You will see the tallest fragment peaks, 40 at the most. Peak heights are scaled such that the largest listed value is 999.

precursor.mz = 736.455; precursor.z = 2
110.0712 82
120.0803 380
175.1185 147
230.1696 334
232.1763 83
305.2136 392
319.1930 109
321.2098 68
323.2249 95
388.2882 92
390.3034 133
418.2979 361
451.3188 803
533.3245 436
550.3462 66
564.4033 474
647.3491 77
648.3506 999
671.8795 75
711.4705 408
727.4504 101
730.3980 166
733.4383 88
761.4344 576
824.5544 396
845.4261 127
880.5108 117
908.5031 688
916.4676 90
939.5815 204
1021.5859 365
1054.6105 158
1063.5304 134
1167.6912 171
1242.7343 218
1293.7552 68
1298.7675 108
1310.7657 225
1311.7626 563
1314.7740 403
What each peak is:
| m/z | ion |
|---|---|
| 451.32 | y1 +K[TMTpro] |
| 564.40 | y2 +L |
| 711.47 | y3 +F |
| 824.55 | y4 +L |
| 939.58 | y5 +D |
| 1054.61 | y6 +D |
| 418.30 | b1 +[TMTpro]-L |
| 533.32 | b2 +D |
| 648.35 | b3 +D |
| 761.43 | b4 +L |
| 908.50 | b5 +F |
| 1021.59 | b6 +L |
| 390.30 | a1 |
| 733.44 | a4 |
| 880.51 | a5 |
| 727.45 | p-H2O^2 |
| 120.08 | F immonium |
| 305.21 | cleaved tag |
Possible identities:
  [TMTpro]-LDDLFLK[TMTpro] | 99%
Elemental formula: C57[13C]14H116N10[15N]4O18; Calculated mass: 1470.8943 Da; Bond coverage: 6 of 6; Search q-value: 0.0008; From protein: Leucine-rich PPR motif-containing protein, mitochondrial (Lrpprc, Q6PB66); Species: Mus musculus; Observed mass: 1470.895 Da; Order not fixed by the main ion series: none

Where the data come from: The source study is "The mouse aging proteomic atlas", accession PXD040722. The sample is from Mus musculus. Experimental condition: strain: C57BL/6J; genotype: wild type; mixed in run: ages 6, 15, 24 and 30 months. Protease used: trypsin. Acquisition instrument: Orbitrap Fusion Lumos.